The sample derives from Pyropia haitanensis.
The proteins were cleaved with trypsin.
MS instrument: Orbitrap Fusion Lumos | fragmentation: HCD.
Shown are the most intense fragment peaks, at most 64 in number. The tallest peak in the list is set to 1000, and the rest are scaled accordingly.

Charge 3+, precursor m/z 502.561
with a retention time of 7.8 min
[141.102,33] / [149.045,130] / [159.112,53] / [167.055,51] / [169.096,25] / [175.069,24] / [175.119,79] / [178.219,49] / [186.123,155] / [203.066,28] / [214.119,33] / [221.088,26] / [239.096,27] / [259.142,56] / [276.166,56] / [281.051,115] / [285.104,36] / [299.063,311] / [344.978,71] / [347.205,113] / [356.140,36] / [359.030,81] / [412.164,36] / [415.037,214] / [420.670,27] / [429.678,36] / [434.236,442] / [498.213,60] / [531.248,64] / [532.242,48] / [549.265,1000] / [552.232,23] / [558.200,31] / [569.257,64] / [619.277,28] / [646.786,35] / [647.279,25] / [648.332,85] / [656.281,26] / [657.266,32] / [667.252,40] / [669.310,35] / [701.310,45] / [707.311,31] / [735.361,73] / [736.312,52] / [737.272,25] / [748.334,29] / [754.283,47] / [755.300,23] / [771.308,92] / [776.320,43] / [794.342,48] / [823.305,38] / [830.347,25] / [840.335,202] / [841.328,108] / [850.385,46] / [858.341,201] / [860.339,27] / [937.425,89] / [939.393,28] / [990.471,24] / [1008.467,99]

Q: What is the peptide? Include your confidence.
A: NVM(ox)HASDSVDSATR - almost certain

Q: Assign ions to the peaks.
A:
175.12,y(1)+
186.12,a(2)+
203.07,int(SD)
214.12,b(2)+
259.14,y(2)-NH3+
276.17,y(2)+
285.10,int(M(ox)H)
347.21,y(3)+
356.14,int(M(ox)HA)
420.67,b(8)-H2O++
429.68,b(8)++
434.24,y(4)+
498.21,b(4)+
531.25,y(5)-H2O+
532.24,y(5)-NH3+
549.27,y(5)+
552.23,b(5)-NH3+
569.26,b(5)+
646.79,y(12)++
648.33,y(6)+
656.28,b(6)+
657.27,b(13)-H2O++
707.31,b(7)-CH4SO+
735.36,y(7)+
754.28,b(7)-NH3+
771.31,b(7)+
794.34,b(8)-CH4SO+
830.35,a(8)+
840.34,b(8)-H2O+
841.33,b(8)-NH3+
850.39,y(8)+
858.34,b(8)+
937.43,y(9)+
939.39,b(9)-H2O+
1008.47,y(10)+

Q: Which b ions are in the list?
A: b2, b4, b5, b6, b7 and b8.

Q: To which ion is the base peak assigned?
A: That's y(5)+ at m/z 549.265, in other words the last 5 residues (DSATR), charge 1+.

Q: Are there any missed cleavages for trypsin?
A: Missed sites: 0.